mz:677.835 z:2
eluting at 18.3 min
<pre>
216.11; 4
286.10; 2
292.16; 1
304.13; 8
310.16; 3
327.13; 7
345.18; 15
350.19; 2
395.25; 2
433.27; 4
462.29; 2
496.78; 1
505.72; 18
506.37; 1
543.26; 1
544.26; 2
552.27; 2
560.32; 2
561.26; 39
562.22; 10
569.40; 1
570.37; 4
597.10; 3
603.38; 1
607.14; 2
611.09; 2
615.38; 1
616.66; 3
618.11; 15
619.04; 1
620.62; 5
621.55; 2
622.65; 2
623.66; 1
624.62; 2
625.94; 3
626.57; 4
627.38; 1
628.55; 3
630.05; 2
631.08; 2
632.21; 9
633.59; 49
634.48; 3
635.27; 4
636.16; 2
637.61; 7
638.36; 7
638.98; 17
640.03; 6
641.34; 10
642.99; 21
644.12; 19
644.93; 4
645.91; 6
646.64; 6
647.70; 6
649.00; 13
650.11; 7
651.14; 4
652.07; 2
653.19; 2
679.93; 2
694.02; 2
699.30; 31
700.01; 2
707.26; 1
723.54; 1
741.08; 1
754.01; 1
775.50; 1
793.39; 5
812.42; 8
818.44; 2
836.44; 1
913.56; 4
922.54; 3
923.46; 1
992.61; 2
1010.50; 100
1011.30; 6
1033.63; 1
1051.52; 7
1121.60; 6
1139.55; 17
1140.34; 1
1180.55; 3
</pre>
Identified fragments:
  304.13 y2+ +ER
  433.27 y3+ +E
  562.22 y4+ +E
  699.30 y5+ +H
  812.42 y6+ +I
  913.56 y7+ +T
  1010.50 y8+ +P
  505.72 y8++
  1139.55 y9+ +E
  570.37 y9++
  216.11 b2+ +SK
  345.18 b3+ +E
  793.39 b7+
  922.54 b8+ +E
  1051.52 b9+ +E
  1180.55 b10+ +E
  286.10 y2-H2O+
  1121.60 y9-H2O+
  561.26 y9-H2O++
  327.13 b3-H2O+
  638.36 b6-H2O+
  923.46 b8+ 13C
Proposed peptides:
  SKEPTIHEEER (confidence 99%)
Modifications: none
Share of listed intensity explained: 50%
Bond coverage: 9 of 10
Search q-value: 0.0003
Measured neutral mass: 1353.655 Da

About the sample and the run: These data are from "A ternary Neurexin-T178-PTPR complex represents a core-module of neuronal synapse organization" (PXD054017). The study's record names Mus musculus and Rattus norvegicus. Sample conditions: material: brain membrane fraction; treatment: affinity purification with anti-CAC1E; method: Orbitrap Elite, CID top10. Protease used: trypsin. Method used for fragmentation: CID. Fragments were measured at unit resolution, so match them within 0.5 m/z.